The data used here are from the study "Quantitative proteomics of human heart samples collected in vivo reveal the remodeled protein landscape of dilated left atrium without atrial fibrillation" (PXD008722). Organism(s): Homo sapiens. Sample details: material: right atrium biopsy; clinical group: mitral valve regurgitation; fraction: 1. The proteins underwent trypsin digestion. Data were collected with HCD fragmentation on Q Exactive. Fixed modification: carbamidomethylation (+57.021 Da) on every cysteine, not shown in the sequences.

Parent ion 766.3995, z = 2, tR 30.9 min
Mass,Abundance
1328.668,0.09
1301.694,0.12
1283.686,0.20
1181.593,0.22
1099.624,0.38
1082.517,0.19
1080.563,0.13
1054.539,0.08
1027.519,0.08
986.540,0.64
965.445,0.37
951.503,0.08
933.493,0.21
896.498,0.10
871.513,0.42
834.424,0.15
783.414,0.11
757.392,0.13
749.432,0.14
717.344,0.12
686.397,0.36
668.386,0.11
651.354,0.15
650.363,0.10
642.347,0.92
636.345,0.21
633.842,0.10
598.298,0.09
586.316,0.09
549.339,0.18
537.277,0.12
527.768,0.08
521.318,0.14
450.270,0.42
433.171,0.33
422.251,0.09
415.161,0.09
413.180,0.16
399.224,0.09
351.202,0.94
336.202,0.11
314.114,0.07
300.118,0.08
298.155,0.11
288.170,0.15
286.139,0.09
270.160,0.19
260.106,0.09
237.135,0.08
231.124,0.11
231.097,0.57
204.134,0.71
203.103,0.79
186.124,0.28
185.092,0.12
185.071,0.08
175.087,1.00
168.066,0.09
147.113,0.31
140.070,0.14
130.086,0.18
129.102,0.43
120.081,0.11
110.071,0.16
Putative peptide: TEW[+15.9949]LDGKHVVFGK
Confidence: highly likely, 90%
Theoretical neutral mass: 1530.7831 Da; Precursor error: +0.9 ppm; Share of listed intensity explained: 68%; Backbone bonds with an ion: 10 of 12; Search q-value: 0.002; Protein: Peptidyl-prolyl cis-trans isomerase A (PPIA, P62937); Location: 119-131; Precursor neutral mass: 1530.784 Da; Residues whose order the peaks leave open: T1-E2, G6-K7
Marked peaks: 147.113 -> y(1)+, 204.134 -> y(2)+, 351.202 -> y(3)+, 450.270 -> y(4)+, 549.339 -> y(5)+, 686.397 -> y(6)+, 871.513 -> y(8)+, 986.540 -> y(9)+, 1099.624 -> y(10)+, 1301.694 -> y(11)+, 651.354 -> y(11)++, 231.097 -> b(2)+, 433.171 -> b(3)+, 1082.517 -> b(9)+, 1181.593 -> b(10)+, 1328.668 -> b(11)+, 129.102 -> y(1)-H2O+, 130.086 -> y(1)-NH3+, 186.124 -> y(2)-H2O+, 1283.686 -> y(11)-H2O+, 642.347 -> y(11)-H2O++, 415.161 -> b(3)-H2O+, 965.445 -> b(8)-H2O+, 203.103 -> a(2)+, 757.392 -> parent-H2O++, 237.135 -> internal-HV, 286.139 -> internal-LDG, 336.202 -> internal-HVV, 422.251 -> internal-GKHV, 110.071 -> Imm-H, 120.081 -> Imm-F